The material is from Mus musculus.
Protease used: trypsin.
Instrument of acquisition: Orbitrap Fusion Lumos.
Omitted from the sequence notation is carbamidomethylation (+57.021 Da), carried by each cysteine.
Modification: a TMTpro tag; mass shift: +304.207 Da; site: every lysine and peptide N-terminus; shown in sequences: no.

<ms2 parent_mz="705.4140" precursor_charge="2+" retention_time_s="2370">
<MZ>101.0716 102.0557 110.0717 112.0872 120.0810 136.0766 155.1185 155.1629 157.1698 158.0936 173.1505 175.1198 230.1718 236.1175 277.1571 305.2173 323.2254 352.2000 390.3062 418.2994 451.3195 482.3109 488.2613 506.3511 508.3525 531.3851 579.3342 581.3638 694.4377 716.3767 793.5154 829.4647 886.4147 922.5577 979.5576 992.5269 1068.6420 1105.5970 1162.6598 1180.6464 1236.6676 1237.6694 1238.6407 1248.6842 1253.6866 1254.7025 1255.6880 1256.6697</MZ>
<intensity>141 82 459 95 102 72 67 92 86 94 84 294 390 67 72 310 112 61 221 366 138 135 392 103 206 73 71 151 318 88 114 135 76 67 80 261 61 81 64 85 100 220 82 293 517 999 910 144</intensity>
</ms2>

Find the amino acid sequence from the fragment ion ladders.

The 2+ precursor at m/z 705.4140 corresponds to a neutral mass of 1408.813 Da.

Beginning at water plus a proton (19.018), read the y ions from the C-terminus:
y1 175.1198: +156.1020 = R
y ion 488.2613: +313.1415 = residues not identified by this step
y ion 716.3767: +228.1154 = a gap, perhaps D + L/I, or E + V
y ion 829.4647: +113.0880 = L/I
y ion 992.5269: +163.0622 = Y
MH+ - last y ion: 417.29 = L/I with the terminal +304.21

Reading from the N-terminal end, the b series starts at a proton (1.007):
b1 418.2994: +417.2921 = L/I with the terminal +304.21
b2 581.3638: +163.0644 = Y
b3 694.4377: +113.0739 = L/I
b4 793.5154: +99.0777 = V
b5 922.5577: +129.0423 = E

Sequence with mass gaps: LYLVE[313.1415]R. Any L could be I.

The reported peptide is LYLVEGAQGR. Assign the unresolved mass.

313.1415 = GAQG (calculated 313.139)
Peptide mass: 1408.800 Da (calculated).

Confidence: probable
Ion assignments: 175.1198 [y1], 488.2613 [y5], 716.3767 [y7], 829.4647 [y8], 992.5269 [y9], 418.2994 [b1], 581.3638 [b2], 694.4377 [b3], 793.5154 [b4], 922.5577 [b5], 158.0936 [y1-NH3], 236.1175 [y5-NH3^2], 390.3062 [a1], 101.0716 [imm Q], 102.0557 [imm E], 112.0872 [imm R-NH3], 136.0766 [imm Y], 305.2173 [tag ion]